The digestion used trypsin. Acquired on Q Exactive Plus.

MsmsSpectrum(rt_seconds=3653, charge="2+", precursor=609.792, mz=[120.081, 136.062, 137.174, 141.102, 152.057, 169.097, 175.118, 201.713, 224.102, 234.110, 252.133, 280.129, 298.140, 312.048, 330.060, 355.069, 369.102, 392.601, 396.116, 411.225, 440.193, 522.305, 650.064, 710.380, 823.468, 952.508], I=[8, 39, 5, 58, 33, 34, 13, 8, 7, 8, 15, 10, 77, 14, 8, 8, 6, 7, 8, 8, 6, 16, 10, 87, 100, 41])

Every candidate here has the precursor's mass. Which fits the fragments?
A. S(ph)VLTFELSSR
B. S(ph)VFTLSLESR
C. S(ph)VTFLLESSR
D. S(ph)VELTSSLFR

It is D, S(ph)VELTSSLFR.

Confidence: high, 99%
Labelled peaks: 120.081 (Imm-F) | 169.097 (b2-98) | 175.118 (y1) | 298.140 (b3-98) | 396.116 (b3) | 411.225 (b4-98) | 522.305 (y4) | 710.380 (y6) | 823.468 (y7) | 952.508 (y8)